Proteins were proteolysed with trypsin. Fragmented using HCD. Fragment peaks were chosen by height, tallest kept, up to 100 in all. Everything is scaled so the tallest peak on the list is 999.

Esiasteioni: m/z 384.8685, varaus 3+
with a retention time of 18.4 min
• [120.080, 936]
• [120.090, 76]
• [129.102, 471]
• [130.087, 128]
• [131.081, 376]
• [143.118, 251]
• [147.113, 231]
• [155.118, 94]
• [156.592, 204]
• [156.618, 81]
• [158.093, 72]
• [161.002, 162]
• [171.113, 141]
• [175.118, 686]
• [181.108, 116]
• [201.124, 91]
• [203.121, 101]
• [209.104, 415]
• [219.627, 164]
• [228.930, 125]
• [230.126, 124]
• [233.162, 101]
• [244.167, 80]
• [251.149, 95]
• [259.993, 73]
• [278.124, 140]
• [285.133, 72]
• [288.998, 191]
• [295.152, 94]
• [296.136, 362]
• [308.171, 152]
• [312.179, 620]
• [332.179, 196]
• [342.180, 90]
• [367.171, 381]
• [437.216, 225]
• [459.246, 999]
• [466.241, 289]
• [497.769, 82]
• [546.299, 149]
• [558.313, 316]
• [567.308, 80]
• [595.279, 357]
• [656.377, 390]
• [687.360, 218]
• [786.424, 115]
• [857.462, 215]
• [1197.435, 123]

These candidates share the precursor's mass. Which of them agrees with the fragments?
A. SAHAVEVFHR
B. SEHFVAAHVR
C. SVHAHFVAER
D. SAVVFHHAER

A. Tally of matched b and y ions: 14 for A, 1 for B, 1 for C and 2 for D.

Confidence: 99%
Matched peaks: y1+ = 175.118; y2+ = 312.179; y2++ = 156.592; y3+ = 459.246; y3++ = 230.126; y4+ = 558.313; y5+ = 687.360; y6+ = 786.424; y7+ = 857.462; y8++ = 497.769; y8+++ = 332.179; b3+ = 296.136; b4+ = 367.171; b5+ = 466.241; b6+ = 595.279; y1-NH3+ = 158.093; y2-NH3+ = 295.152; b3-H2O+ = 278.124; a2+ = 131.081; internal-AV-CO = 143.118; internal-AV = 171.113; internal-AH-CO = 181.108; internal-AH = 209.104; internal-FH = 285.133; internal-HAV = 308.171; internal-HAVE = 437.216; imm(F) = 120.080